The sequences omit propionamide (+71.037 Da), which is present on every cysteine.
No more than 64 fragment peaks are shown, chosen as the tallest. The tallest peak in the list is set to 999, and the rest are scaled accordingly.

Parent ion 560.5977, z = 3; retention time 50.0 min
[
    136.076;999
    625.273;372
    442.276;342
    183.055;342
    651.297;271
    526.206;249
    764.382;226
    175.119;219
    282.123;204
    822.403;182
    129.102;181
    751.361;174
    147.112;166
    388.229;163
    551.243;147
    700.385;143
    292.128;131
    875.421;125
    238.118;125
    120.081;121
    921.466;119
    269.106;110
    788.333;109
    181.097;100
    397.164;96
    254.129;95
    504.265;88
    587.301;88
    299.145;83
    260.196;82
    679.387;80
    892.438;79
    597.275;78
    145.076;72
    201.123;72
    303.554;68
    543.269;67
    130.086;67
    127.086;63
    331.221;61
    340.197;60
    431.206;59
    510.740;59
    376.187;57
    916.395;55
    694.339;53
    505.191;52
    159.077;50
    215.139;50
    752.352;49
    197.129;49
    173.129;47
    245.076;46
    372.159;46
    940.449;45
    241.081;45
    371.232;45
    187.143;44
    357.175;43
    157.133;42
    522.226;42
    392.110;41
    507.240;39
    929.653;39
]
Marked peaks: 136.076 (Y immonium), 625.273 (b5), 651.297 (y5), 526.206 (b4), 764.382 (y6), 129.102 (y1-H2O), 147.112 (y1), 700.385 (y6-CH4SO), 292.128 (int YQ), 875.421 (y7-NH3), 269.106 (b2), 788.333 (b6), 397.164 (b3), 504.265 (y4), 587.301 (y5-CH4SO), 260.196 (y2), 892.438 (y7), 597.275 (a5), 130.086 (y1-NH3), 916.395 (b7), 505.191 (int IM[+15.9949]DE), 245.076 (int DE), 371.232 (y3-H2O), 357.175 (int QEV), 392.110 (int M[+15.9949]DE)
Matches:
1) MHQEVYQIM[+15.9949]DEIK (firm)
Modified residues: oxidation on M9
Matched intensity: 51%
Bond coverage: 10 of 12
Protein: Alanine--glyoxylate aminotransferase (AGXT, A7MBF1)
Residues: 71-83
Precursor neutral mass: 1678.771 Da
Residues whose order the peaks leave open: M1-H2, D10-E11

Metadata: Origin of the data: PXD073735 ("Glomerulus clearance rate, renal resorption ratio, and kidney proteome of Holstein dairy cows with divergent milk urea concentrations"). In terms of species, the sample is from Bos taurus. Recorded for this sample: strain: German Holstein; material: kidney cortex and medulla; medium: total mixed ration, 15% crude protein. Proteolysis was carried out with trypsin. Mass spectrometer: Q Exactive HF.